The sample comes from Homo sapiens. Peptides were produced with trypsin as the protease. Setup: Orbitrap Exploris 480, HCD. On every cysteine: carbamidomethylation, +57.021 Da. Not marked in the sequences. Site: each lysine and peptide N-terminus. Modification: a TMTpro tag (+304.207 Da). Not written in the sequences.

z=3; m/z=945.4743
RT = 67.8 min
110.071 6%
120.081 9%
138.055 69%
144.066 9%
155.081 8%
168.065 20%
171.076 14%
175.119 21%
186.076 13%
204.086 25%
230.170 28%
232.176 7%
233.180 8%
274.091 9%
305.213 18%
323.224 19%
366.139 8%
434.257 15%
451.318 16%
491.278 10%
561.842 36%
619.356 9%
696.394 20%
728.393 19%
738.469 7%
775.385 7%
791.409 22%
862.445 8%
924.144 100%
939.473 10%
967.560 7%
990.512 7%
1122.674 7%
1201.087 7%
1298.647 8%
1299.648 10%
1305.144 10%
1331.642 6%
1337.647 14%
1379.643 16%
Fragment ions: y1 at 451.318; y4 at 738.469; y7 at 1122.674; y7^2 at 561.842; y8^2 at 619.356; y10^2 at 728.393; y19^2 at 1201.087; b1 at 434.257; b4 at 791.409; b5 at 862.445; b10 at 1379.643; y10-64^2 at 696.394; prec-64^3 at 924.144; prec-18^3 at 939.473; intact tag at 305.213
Assignment: ELEDATETADAM(+15.99)N(+0.98)REVSSLK
Probability: 80%
Measured neutral mass: 2833.401 Da